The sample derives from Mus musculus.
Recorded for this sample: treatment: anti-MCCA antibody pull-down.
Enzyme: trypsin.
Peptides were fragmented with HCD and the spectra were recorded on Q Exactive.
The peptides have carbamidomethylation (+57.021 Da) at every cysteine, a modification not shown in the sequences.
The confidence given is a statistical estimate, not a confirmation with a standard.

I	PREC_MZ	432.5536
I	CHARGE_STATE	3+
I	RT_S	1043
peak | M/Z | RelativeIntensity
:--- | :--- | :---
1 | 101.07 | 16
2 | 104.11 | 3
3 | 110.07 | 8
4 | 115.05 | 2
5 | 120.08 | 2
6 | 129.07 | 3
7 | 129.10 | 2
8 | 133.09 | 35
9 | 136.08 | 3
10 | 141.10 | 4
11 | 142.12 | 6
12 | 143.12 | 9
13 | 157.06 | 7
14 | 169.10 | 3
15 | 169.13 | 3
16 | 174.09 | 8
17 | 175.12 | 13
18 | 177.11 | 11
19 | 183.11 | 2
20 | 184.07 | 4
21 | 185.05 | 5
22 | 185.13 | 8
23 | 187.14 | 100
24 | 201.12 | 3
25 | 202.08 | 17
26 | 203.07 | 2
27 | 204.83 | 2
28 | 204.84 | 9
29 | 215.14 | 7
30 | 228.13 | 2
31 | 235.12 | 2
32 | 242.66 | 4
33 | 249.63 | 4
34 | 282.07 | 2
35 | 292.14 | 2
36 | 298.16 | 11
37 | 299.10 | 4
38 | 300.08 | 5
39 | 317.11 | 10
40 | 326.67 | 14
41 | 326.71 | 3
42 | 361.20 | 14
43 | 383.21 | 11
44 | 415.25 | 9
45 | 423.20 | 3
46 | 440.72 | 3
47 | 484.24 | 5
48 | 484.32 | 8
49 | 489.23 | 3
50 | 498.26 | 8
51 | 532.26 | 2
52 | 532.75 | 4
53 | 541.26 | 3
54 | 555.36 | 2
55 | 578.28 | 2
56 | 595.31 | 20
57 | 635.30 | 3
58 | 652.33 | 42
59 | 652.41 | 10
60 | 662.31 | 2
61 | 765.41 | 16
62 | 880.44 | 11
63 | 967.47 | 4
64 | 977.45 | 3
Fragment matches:
immonium H 110.07
internal-NS-CO 174.09
y1 175.12
internal-NS-H2O 184.07
internal-SD-H2O 185.05
a2 187.14
internal-NS 202.08
internal-SD 203.07
b2 215.14
internal-LN 228.13
internal-PH 235.12
y3²⁺ 249.63
internal-GPH 292.14
y4²⁺ 298.16
internal-NSD-H2O 299.10
internal-NSD 317.11
y5²⁺ 326.67
y2 361.20
y6²⁺ 383.21
y7²⁺ 440.72
y8²⁺ 484.24
y3 498.26
y9-H2O²⁺ 532.26
y9-NH3²⁺ 532.75
y9²⁺ 541.26
y4-NH3 578.28
y4 595.31
y5-NH3 635.30
y5 652.33
y6 765.41
y7 880.44
y8 967.47
Possible peptides:
1) TLNSDLGPHWR (prob. 99%)
Mods: none | Calculated mass: 1294.6418 Da | Precursor error: -2.2 ppm | Explained intensity: 66% | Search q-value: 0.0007